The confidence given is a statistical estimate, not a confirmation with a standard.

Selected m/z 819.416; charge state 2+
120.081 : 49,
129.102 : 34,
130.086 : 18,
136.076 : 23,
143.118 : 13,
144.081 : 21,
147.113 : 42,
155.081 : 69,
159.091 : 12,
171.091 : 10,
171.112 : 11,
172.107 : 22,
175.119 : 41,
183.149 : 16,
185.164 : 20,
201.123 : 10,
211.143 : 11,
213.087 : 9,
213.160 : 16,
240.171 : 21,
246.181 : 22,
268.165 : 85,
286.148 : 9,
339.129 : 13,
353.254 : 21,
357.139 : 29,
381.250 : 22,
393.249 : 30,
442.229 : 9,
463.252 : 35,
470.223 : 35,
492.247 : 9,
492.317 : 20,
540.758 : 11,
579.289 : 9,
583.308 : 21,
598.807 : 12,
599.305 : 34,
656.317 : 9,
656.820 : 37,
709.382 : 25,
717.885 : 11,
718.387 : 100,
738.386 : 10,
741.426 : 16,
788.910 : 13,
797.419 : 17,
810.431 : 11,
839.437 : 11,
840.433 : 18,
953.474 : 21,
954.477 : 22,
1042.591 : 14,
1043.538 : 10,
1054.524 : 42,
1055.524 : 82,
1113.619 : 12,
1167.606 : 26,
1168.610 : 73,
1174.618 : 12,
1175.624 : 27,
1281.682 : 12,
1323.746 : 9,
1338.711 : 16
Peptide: SDPGLLTNTMDVFVK isolated at M+1, 85% or something unlisted, 15%
PTMs: none
Molecular formula: C72H117N17O24S
Calculated monoisotopic mass: 1635.8178 Da
Cleavages seen: 11 of 14
From protein: DNA-dependent protein kinase catalytic subunit (PRKDC, P78527)
Precursor neutral mass: 1636.817 Da (M+1 peak)
Order taken from the database: S1-D2, P3-G4, M10-D11
Identified fragments:
120.081 immonium F
129.102 y1-H2O
130.086 y1-NH3
147.113 y1
246.181 y2
268.165 int PGL
339.129 b4-H2O
357.139 b4
381.250 int PGLL
393.249 y3
442.229 a5
470.223 b5
492.317 y4
583.308 b6
717.885 y13++
718.387 y13++ iso1
738.386 y6
839.437 y7
840.433 y7 iso1
953.474 y8
954.477 y8 iso1
1054.524 y9
1055.524 y9 iso1
1167.606 y10
1168.610 y10 iso1

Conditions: The sample material stems from Homo sapiens. Conditions of this sample: material: colon mucosal biopsy (sigmoid colon); clinical group: healthy; treatment: formalin-fixed paraffin-embedded; time: 0 min before stabilization; method: label-free nanoLC-MS/MS, Q Exactive Plus, positive HCD. Peptides were produced with trypsin as the protease. The peptide ions were fragmented by HCD.